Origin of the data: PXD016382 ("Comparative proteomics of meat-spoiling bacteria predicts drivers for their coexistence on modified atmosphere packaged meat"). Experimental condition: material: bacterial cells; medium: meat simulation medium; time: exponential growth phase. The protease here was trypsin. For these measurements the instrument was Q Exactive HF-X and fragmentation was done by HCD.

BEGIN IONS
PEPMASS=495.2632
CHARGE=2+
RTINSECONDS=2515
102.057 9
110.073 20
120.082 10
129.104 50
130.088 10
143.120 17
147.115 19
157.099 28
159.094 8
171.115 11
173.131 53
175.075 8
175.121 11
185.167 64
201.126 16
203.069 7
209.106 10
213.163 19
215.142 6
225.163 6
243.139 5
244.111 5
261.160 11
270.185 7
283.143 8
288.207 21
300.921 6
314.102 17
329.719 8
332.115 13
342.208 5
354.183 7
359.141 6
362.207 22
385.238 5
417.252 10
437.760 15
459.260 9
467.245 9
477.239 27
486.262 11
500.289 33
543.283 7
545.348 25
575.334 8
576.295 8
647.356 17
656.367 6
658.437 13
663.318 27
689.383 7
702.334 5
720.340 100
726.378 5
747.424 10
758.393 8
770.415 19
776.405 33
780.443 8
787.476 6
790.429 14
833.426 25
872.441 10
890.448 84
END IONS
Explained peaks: y1 = 147.115, y2 = 261.160, y3 = 362.207, y4 = 477.239, y5 = 663.318, y6 = 720.340, y7 = 833.426, y8 = 890.448, b2 = 157.099, b3 = 270.185, y1-NH3 = 130.088, y6-H2O = 702.334, y8-H2O = 872.441, a2 = 129.104, p-H2O++ = 486.262, internal GWD = 359.141, imm. W = 159.094
Assignment: VGLGWDTNK
ID confidence: firm
Chemical formula: C44H68N12O14
Theoretical neutral mass: 988.4978 Da
Cleavages seen: 8 of 8
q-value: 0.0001
From protein: TerD family protein (RAK27_13140, A0AAW9K838)
Location: 25-33
Taxon: Carnobacterium maltaromaticum
Stretches of unproven order: none
Probable second peptide in the scan: VIEFPNAAK, charge 2, m/z 494.78; its peaks: b2 = 213.163, b3 = 342.208, y5 = 500.289, y6 = 647.356, y7 = 776.405